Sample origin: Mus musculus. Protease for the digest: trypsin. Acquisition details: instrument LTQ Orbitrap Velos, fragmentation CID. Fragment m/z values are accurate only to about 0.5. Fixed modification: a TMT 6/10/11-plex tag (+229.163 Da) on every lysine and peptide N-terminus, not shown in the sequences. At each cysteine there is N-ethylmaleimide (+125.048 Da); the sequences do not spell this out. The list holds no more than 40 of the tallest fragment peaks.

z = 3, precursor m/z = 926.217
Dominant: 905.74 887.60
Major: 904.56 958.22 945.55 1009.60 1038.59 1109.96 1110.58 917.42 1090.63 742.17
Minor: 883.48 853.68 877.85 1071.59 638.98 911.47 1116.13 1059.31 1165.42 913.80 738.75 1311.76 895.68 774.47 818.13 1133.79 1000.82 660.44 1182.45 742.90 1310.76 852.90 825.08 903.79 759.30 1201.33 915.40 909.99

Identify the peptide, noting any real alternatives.
* SVVMGTKDTVATGLAGAVNVAK	99%

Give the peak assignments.
660.44 y4
759.30 y5
887.60 y7
1071.59 y9
638.98 b8^2
774.47 b11^2
825.08 b12^2
853.68 b13^2
909.99 b14^2
945.55 b15^2
1009.60 b17^2
1059.31 b18^2
1116.13 b19^2
1201.33 b21^2
1110.58 y10-18

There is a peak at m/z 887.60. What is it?
You are looking at y7 at m/z 887.60, which corresponds to the last 7 residues (GAVNVAK), charge 1+.

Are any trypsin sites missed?
1, C-terminal to K7.